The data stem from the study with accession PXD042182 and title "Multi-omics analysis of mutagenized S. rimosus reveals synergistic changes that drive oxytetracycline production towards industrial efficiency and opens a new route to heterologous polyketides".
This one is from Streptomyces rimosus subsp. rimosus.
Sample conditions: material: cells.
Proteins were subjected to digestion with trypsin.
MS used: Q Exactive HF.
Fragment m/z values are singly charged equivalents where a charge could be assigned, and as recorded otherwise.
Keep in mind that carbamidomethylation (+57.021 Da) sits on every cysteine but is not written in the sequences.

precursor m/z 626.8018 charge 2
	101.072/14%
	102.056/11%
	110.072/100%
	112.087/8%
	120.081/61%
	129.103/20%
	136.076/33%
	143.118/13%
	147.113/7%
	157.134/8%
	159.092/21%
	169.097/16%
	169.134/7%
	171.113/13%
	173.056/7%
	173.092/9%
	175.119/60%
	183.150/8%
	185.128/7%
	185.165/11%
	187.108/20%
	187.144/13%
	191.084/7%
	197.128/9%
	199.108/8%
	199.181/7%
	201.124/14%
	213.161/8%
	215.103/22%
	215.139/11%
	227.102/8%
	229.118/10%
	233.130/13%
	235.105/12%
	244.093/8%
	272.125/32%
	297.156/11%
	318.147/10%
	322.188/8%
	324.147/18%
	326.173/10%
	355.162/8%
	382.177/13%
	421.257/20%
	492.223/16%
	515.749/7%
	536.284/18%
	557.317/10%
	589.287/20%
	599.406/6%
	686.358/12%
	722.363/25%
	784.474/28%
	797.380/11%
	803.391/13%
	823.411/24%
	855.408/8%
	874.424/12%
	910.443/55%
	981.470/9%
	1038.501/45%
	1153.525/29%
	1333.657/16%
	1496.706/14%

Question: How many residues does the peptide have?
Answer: 11 residues.

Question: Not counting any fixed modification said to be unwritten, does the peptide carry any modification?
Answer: No, there is none to report.

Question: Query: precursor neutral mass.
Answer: Subtract 1.00728 from the m/z and multiply the result by 2: 1251.589 Da.

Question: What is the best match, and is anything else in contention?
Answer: VDGASTWDVFR (confidence 0.99)

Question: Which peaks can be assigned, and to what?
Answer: 175.119 (y1), 322.188 (y2), 421.257 (y3), 536.284 (y4), 722.363 (y5), 823.411 (y6), 910.443 (y7), 1038.501 (y9), 1153.525 (y10), 215.103 (b2), 272.125 (b3), 187.108 (a2), 173.056 (int. DG), 244.093 (int. DGA), 112.087 (imm. R-17), 120.081 (imm. F), 159.092 (imm. W)

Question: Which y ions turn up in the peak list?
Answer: y1, y2, y3, y4, y5, y6, y7, y9 and y10.

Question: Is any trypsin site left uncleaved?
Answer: No missed sites.